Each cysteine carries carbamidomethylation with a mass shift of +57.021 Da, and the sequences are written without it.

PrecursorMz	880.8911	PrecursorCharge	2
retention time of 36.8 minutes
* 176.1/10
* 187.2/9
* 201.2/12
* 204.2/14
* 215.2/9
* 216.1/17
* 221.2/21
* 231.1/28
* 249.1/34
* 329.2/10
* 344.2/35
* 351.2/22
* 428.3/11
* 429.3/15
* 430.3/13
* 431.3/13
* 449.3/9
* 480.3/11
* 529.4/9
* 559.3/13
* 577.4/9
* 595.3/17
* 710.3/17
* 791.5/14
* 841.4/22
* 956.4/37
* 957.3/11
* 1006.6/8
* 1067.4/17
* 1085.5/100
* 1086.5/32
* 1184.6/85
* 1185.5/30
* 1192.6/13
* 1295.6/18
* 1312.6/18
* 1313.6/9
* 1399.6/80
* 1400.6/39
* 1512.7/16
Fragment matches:
y2: 204.2
y3: 351.2
y4: 480.3
y5: 595.3
y6: 710.3
y7: 841.4
y8: 956.4
y9: 1085.5
y10: 1184.6
y11: 1312.6
y12: 1399.6
y13: 1512.7
b2: 249.1
b4: 449.3
b5: 577.4
y2-NH3: 187.2
y9-H2O: 1067.4
y11-NH3: 1295.6
b2-H2O: 231.1
b3-H2O: 344.2
b5-H2O: 559.3
a2: 221.2
y8 13C: 957.3
y9 13C: 1086.5
y10 13C: 1185.5
y11 13C: 1313.6
y12 13C: 1400.6
Rank 1: FTISQVEDMDDEFGK
Chance of being right: 99%
PTMs: none; Calculated monoisotopic mass: 1759.7611 Da; Mass error: +3.7 ppm; Cleavages seen: 12 of 14; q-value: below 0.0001; Source protein: Uncharacterized protein (Nmar_1044, A9A3K8); Position in protein: 104-118; Species: Nitrosopumilus maritimus; Precursor neutral mass: 1759.768 Da

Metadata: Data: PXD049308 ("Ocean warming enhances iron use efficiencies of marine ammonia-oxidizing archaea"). The sample analysed here came from Nitrosopumilus maritimus SCM1. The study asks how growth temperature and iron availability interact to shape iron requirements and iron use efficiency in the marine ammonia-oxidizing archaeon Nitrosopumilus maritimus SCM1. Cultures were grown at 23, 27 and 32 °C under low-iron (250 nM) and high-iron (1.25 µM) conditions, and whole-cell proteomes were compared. Recorded for this sample: strain: SCM1; material: whole cells; medium: trace metal clean medium with 1 mM ammonia. The proteins were cleaved with trypsin. What were the spectra measured on? Orbitrap Fusion. Fragments were measured at unit resolution, so match them within 0.5 m/z.